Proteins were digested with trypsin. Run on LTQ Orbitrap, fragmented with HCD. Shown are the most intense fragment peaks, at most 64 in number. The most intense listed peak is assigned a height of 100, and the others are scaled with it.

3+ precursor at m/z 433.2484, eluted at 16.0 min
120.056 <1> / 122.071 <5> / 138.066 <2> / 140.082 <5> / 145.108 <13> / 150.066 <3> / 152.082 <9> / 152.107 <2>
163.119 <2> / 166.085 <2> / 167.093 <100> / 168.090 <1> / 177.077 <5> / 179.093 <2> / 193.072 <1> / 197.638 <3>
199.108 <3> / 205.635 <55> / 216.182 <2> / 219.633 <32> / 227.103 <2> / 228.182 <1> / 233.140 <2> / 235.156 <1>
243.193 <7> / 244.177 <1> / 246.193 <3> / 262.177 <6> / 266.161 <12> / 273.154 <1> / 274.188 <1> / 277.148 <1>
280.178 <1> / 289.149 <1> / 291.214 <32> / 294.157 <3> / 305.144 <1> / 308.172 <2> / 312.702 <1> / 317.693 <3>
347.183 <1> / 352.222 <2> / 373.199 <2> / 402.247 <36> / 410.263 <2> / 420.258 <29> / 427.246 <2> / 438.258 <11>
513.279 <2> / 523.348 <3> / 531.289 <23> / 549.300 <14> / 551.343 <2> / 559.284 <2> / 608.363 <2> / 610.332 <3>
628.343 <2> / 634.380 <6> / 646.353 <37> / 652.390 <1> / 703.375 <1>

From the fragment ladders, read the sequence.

The precursor at m/z 433.2484, charge 3+, has a neutral mass of 1296.723 Da.

y ions read from the C-terminal end; the starting point is water plus a proton (19.018):
y1 291.214: +272.196 = K(+144.10)
y2 420.258: +129.044 = E
y3 549.300: +129.042 = E
y4 646.353: +97.053 = P
What remains between the final y ion and the whole peptide (MH+)? 651.38 = a stretch that the mass alone does not identify

b series | from N-terminus | start H+ (1.007):
b1 244.177: +243.170 = V with the terminal +144.10
b2 438.258: +194.081 = H(+57.02)
b3 551.343: +113.085 = L/I
b4 652.390: +101.047 = T

The spectrum is assigned to [+144.1021]-VH[+57.0215]LTPEEK[+144.1021], calculated mass 1296.728 Da. These steps cannot tell L from I.

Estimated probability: 90%
Assigned peaks: 145.108 is tag ion | 199.108 is internal-TP | 216.182 is a1 | 219.633 is b2(2+) | 227.103 is internal-PE | 244.177 is b1 | 274.188 is y1-NH3 | 280.178 is internal-H[+57.0215]L-CO | 291.214 is y1 | 308.172 is internal-H[+57.0215]L | 317.693 is b4-H2O(2+) | 402.247 is y2-H2O | 410.263 is a2 | 420.258 is y2 | 427.246 is p-H2O(3+) | 438.258 is b2 | 523.348 is a3 | 531.289 is y3-H2O | 549.300 is y3 | 551.343 is b3 | 628.343 is y4-H2O | 634.380 is b4-H2O | 646.353 is y4 | 652.390 is b4